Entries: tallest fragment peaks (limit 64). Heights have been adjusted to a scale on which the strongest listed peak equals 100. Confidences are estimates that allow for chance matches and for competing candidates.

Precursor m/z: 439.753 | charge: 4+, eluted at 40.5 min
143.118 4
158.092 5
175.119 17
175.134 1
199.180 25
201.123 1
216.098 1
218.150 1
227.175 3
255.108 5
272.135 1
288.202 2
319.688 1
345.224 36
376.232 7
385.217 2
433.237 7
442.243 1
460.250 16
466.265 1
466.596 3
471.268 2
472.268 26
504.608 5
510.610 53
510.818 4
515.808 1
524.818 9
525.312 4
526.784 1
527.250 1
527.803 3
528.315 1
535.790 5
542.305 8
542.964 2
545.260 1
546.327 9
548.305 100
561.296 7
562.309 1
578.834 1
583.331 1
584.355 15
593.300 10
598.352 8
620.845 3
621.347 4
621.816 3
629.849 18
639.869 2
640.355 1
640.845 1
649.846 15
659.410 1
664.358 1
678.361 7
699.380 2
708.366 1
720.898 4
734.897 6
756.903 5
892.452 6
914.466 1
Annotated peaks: 175.12: y1; 288.20: y2; 345.22: y3; 460.25: y4; 561.30: y5; 708.37: y6; 892.45: y8; 629.85: y11++; 472.27: y12+++; 510.61: y13+++; 548.31: y14+++; 227.18: b2; 524.82: b9++; 598.35: b10++; 734.90: b13++; 158.09: y1-NH3; 442.24: y4-H2O; 620.85: y11-H2O++; 699.38: y12-NH3++; 756.90: y13-NH3++; 515.81: b9-H2O++; 639.87: b11-H2O++; 640.36: b11-NH3++; 199.18: a2; 272.14: int DR; 385.22: int IDR; 621.35: y11-H2O++ isotope
Rank 1: LIDRPLRPSFTDGLR, 0.99
Modified residues: none; Molecular formula: C78H130N24O22; Intensity explained: 72%; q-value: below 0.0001; Species: Amycolatopsis mediterranei; Order taken from the database: P5-R7, P8-S9
Probable co-eluting peptide: SQTVEIIISQAK [z=3] - 216.10: b2; 218.15: y2; 433.24: y4; 545.26: b5; 546.33: y5; 659.41: y6

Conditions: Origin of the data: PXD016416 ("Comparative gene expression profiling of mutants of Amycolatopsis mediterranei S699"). organism=Amycolatopsis mediterranei S699. Recorded for this sample: material: cells. Enzymatic digestion was performed using trypsin. The instrument used was Q Exactive.